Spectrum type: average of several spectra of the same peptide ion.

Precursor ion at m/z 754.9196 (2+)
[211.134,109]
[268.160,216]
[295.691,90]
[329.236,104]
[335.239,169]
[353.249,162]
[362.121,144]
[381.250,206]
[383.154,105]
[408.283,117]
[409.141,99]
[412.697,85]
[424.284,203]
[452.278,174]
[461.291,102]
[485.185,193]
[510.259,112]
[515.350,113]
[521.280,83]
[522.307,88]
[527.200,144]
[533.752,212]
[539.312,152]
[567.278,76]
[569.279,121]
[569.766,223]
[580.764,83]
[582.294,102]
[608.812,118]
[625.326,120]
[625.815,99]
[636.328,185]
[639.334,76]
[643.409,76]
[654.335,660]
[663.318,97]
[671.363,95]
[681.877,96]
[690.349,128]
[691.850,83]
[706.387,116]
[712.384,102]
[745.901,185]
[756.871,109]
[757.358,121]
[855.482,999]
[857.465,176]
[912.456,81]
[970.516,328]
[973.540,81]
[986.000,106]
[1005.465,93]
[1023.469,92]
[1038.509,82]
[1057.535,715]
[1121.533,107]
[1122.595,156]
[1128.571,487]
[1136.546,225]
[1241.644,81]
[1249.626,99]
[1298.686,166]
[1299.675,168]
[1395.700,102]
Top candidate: PLGLASDPDQAAILK
Confidence in the match: 99%
PTMs: none
What each peak is: {"y8": 855.482, "y10": 1057.535, "b7": 654.335, "y11": 1128.571, "y9": 970.516, "b12": 1136.546, "b3": 268.160, "b4": 381.250, "a5": 424.284, "b7-H2O": 636.328, "precursor-H2O++": 745.901, "b5": 452.278, "y13 M+1": 1299.675, "y13": 1298.686, "a4": 353.249, "b6": 539.312, "y14++": 706.387, "y5": 515.350, "b13": 1249.626, "y12": 1241.644, "y6": 643.409}

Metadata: Source organism: Zea mays. Fragmentation method: CID.